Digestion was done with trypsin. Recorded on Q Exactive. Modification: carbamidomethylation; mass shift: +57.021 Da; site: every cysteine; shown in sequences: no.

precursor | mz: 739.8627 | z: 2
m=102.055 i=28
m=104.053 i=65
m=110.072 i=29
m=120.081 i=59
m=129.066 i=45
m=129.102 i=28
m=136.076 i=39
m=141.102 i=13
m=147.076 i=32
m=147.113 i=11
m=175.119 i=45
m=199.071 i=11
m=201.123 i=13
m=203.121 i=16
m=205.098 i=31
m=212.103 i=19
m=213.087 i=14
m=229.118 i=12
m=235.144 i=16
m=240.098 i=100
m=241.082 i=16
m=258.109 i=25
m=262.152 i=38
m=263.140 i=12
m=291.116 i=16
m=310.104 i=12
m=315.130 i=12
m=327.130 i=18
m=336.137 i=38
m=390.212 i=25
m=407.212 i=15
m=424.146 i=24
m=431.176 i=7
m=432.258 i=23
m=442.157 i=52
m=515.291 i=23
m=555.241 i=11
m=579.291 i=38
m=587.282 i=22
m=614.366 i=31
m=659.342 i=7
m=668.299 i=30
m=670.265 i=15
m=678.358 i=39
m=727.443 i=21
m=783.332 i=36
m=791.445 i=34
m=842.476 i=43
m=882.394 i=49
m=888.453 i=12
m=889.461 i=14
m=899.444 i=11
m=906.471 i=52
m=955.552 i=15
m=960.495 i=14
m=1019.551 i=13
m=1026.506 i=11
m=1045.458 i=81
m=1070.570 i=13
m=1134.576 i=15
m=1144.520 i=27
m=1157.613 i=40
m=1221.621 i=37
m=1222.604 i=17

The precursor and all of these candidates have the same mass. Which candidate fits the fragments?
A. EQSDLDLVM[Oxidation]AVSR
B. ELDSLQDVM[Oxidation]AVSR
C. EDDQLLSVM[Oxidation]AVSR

Choice A (EQSDLDLVM[Oxidation]AVSR). How many b and y ions does each candidate match? 11 for A, 5 for B and 5 for C.

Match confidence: 99%
Fragment assignments: 102.055 is a1 | 104.053 is imm. M | 175.119 is y1 | 240.098 is b2-H2O | 241.082 is b2-NH3 | 258.109 is b2 | 262.152 is y2 | 327.130 is b3-H2O | 431.176 is int(SDLD) | 432.258 is y4 | 442.157 is b4-H2O | 515.291 is y5-CH4SO | 555.241 is b5-H2O | 579.291 is y5 | 614.366 is y6-CH4SO | 670.265 is b6-H2O | 678.358 is y6 | 727.443 is y7-CH4SO | 791.445 is y7 | 842.476 is y8-CH4SO | 888.453 is y8-H2O | 906.471 is y8 | 955.552 is y9-CH4SO | 1019.551 is y9 | 1134.576 is y10 | 1157.613 is y11-CH4SO | 1221.621 is y11
Looks chimeric with: FGMVYVDYDSQR/2 at m/z 740.33, with 205.098 is b2 | 336.137 is b3 | 390.212 is y3 | 668.299 is y5 | 783.332 is y6 | 882.394 is y7 | 1045.458 is y8 | 1144.520 is y9